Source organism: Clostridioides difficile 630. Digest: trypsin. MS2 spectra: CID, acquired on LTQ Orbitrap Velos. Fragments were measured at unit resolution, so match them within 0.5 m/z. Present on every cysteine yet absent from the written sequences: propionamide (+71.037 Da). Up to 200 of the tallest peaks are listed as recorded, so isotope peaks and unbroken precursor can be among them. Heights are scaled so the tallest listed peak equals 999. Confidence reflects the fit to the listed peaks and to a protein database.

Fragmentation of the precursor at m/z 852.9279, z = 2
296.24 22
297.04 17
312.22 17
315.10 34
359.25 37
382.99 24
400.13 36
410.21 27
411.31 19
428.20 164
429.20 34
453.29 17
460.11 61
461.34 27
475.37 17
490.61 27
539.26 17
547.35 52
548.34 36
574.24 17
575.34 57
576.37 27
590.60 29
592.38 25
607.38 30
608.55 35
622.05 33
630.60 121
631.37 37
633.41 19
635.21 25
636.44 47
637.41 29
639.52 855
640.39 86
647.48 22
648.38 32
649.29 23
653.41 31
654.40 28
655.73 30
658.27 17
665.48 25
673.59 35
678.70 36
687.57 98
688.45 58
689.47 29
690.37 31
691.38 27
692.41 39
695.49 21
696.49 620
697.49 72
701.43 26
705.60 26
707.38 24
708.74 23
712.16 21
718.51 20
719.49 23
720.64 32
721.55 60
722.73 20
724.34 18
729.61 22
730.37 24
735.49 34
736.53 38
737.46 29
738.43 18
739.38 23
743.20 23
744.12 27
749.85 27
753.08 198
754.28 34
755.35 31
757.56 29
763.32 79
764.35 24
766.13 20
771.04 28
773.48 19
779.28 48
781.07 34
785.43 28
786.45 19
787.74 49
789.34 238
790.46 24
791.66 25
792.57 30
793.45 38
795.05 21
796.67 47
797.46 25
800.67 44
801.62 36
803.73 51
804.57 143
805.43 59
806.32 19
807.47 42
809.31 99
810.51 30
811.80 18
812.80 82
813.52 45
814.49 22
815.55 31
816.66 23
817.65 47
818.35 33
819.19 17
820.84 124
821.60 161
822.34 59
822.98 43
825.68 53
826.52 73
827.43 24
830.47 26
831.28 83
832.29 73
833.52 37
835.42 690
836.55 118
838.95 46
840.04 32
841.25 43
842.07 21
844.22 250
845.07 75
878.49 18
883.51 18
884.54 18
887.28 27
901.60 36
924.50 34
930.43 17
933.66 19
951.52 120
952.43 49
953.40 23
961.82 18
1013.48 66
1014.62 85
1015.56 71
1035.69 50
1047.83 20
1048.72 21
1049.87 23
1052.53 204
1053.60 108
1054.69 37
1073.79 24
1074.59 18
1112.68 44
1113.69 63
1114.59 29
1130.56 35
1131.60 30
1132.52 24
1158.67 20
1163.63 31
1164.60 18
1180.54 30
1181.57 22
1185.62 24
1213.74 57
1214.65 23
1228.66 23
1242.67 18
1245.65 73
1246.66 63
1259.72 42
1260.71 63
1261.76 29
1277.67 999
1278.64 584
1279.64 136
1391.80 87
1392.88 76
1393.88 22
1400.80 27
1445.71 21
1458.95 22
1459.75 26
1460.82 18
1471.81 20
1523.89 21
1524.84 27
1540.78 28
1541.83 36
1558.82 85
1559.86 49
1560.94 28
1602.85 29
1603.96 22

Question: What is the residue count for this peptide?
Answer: It contains 15 residues.

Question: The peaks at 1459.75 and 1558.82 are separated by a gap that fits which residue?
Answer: Observed difference: 99.07. Matching residue: valine (V). Residue mass: 99.07.

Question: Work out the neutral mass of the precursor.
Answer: First m/z − 1.00728, then × 2: 1703.841 Da.

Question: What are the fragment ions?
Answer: 296.24 b3-18 | 359.25 y3 | 428.20 b4 | 429.20 b4 iso1 | 575.34 y5 | 576.37 y5 iso1 | 630.60 y11-18^2 | 636.44 b6-17 | 639.52 y11^2 | 653.41 b6 | 687.57 y12-18^2 | 690.37 y6 | 696.49 y12^2 | 736.53 b7-18 | 753.08 y13^2 | 804.57 y7 | 805.43 y7 iso1 | 844.22 precursor-18^2 | 883.51 b8-18 | 901.60 b8 | 951.52 y8 | 952.43 y8 iso1 | 1052.53 y9 | 1053.60 y9 iso1 | 1130.56 b10 | 1131.60 b10 iso1 | 1163.63 y10-17 | 1164.60 y10-17 iso1 | 1245.65 b11 | 1246.66 b11 iso1 | 1277.67 y11 | 1278.64 y11 iso1 | 1391.80 y12 | 1392.88 y12 iso1 | 1459.75 b13 | 1460.82 b13 iso1 | 1540.78 b14-18 | 1558.82 b14 | 1559.86 b14 iso1

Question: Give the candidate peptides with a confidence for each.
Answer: ISINPQTM(ox)NDDTLVK
Estimated probability: 0.99